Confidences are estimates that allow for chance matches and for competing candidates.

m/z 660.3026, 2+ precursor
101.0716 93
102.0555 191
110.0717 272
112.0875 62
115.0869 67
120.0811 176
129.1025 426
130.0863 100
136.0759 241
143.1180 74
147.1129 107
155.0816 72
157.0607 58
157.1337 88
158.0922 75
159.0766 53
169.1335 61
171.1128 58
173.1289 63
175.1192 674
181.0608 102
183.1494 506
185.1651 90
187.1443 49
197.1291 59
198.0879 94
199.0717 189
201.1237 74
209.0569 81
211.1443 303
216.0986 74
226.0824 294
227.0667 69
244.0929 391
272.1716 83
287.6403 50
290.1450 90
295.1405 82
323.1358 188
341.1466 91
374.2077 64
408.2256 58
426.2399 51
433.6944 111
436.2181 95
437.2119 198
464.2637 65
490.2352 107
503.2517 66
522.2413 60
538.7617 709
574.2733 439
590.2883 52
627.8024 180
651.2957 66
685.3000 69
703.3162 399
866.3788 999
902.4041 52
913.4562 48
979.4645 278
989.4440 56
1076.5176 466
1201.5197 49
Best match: ENPLYEHFDR (very high)
Modified residues: none
Elemental formula: C59H82N16O19
Calculated monoisotopic mass: 1318.5942 Da
Fragment ions: {"102.0555": "a1", "110.0717": "imm(H)", "112.0875": "imm(R-NH3)", "120.0811": "imm(F)", "136.0759": "imm(Y)", "158.0922": "y1-NH3", "175.1192": "y1", "183.1494": "int(PL-CO)", "211.1443": "int(PL)", "216.0986": "a2", "226.0824": "b2-H2O", "227.0667": "b2-NH3", "244.0929": "b2", "290.1450": "y2", "323.1358": "b3-H2O", "341.1466": "b3", "374.2077": "int(PLY)", "433.6944": "y6++", "436.2181": "b4-H2O", "437.2119": "y3", "490.2352": "y7++", "503.2517": "int(PLYE)", "538.7617": "y8++", "574.2733": "y4", "651.2957": "precursor-H2O++", "685.3000": "y5-H2O", "703.3162": "y5", "866.3788": "y6", "979.4645": "y7", "1076.5176": "y8"}

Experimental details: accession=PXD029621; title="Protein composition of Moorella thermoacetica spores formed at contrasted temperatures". Sampled organism(s): Moorella thermoacetica ATCC 39073. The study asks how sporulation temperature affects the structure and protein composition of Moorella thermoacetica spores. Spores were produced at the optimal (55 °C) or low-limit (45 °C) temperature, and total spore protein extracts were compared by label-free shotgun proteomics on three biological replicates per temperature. Sample details: strain: ATCC 39073; material: spores; treatment: sporulation at 55 °C; medium: meat liver agar; extract: total spore protein extract. Enzyme used for proteolysis: trypsin. These are HCD spectra acquired on Exactive Plus.